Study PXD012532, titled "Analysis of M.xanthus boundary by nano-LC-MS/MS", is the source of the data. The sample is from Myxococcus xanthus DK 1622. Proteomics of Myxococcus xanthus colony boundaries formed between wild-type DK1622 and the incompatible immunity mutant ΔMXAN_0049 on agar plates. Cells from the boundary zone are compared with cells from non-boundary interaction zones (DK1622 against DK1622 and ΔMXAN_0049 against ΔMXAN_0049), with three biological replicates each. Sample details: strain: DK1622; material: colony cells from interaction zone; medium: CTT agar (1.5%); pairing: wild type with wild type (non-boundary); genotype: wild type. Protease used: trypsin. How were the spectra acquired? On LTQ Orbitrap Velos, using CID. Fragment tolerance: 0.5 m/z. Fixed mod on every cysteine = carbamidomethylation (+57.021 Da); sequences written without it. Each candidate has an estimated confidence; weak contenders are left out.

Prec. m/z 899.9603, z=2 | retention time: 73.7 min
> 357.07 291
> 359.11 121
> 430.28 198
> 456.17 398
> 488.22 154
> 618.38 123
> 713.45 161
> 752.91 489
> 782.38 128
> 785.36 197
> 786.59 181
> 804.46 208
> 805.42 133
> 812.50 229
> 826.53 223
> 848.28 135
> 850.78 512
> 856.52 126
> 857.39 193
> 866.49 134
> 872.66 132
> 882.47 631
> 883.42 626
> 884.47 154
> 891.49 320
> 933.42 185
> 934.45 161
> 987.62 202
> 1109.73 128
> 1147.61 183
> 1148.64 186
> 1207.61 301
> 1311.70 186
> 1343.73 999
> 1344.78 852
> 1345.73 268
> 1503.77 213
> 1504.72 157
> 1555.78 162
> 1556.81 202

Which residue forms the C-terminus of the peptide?
That is lysine (K).

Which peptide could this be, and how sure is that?
VPVCPVTIEGSGDLMPK
Match confidence: 0.99
Next best: -

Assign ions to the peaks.
488.22: y4, 804.46: y8, 933.42: y9, 1147.61: y11, 1343.73: y13, 1503.77: y14, 850.78: y16++, 456.17: b4, 866.49: b8, 1311.70: b13, 1555.78: b15, 805.42: y8 13C, 1344.78: y13 13C, 1504.72: y14 13C

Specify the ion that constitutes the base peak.
m/z 1343.73 is assigned as y13, that is, the last 13 residues (PVTIEGSGDLMPK), charge 1+.

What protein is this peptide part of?
1-acyl-sn-glycerol-3-phosphate acyltransferase (MXAN_3330, Q1D744), residues 172 to 188.